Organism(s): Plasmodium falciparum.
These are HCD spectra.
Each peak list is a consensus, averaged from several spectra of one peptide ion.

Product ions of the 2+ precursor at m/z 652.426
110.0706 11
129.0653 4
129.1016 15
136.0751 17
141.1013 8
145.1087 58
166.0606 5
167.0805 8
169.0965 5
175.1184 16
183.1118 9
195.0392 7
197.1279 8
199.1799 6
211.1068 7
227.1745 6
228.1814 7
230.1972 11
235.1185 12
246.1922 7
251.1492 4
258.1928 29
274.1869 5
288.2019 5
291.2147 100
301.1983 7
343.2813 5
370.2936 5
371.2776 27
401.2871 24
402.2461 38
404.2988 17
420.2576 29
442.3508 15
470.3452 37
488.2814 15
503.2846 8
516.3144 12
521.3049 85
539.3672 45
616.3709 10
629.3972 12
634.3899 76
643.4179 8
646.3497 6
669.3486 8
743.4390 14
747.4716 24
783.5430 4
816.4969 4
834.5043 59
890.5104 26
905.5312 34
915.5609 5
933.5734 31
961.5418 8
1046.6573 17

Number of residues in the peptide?
Peptide length = 9 residues.

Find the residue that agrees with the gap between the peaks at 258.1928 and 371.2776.
The gap equals 113.0848 and corresponds to leucine or isoleucine (L/I), which has a residue mass of 113.0841.

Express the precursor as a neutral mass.
Evaluating 2 × (m/z − 1.00728) gives 1302.837 Da.

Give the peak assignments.
cleaved tag = 145.11, int IL-CO = 199.18, int IL = 227.17, a1 = 230.20, b1 = 258.19, y1-NH3 = 274.19, y1 = 291.21, a2 = 343.28, b2 = 371.28, y2-H2O = 402.25, y2 = 420.26, a3 = 442.35, b3 = 470.35, y3 = 521.30, b4-H2O = 539.37, y4-H2O = 616.37, y4 = 634.39, parent-H2O^2 = 643.42, y5 = 747.47, b6 = 783.54, y6-H2O = 816.50, y6 = 834.50, y7-H2O = 915.56, y7 = 933.57, y8 = 1046.66

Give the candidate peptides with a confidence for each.
[+144.1021]-LIVSILTEK[+144.1021] (99%)

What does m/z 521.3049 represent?
For m/z 521.3049, the assignment is y3: the last 3 residues (TEK), charge 1+.

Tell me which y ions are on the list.
y1, y2, y3, y4, y5, y6, y7 and y8.

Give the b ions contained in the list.
b1, b2, b3 and b6.